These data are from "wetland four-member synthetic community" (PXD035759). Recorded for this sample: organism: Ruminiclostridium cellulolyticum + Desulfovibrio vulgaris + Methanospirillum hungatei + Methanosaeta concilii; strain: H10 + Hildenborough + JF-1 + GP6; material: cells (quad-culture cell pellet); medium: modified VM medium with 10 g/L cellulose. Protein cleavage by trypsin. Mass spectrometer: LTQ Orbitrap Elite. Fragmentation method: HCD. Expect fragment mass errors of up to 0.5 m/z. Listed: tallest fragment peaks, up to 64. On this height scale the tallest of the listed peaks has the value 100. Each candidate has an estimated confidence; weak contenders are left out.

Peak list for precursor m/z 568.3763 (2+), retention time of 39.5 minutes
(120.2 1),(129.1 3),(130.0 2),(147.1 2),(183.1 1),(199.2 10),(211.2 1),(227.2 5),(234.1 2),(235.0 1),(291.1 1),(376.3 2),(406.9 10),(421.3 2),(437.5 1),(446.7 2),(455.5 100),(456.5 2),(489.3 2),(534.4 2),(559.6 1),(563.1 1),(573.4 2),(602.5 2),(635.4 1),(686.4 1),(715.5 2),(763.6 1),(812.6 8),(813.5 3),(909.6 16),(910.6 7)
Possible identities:
  ILPPLIITQK, probability 0.99
PTMs: none
Calculated mass: 1134.7376 Da
Precursor error: +0.4 ppm
Intensity explained: 86%
Cleavages seen: 5 of 9
Source protein: Acetylornithine aminotransferase (argD, B8I8A6)
Taxon: Ruminiclostridium cellulolyticum
Observed mass: 1134.738 Da
Fragment assignments: y1 147.1; y3 376.3; y5 602.5; y7 812.6; y7^2 406.9; y8 909.6; y8^2 455.5; b2 227.2; b5 534.4; y1-H2O 129.1; a2 199.2; y7 13C 813.5; y8 13C 910.6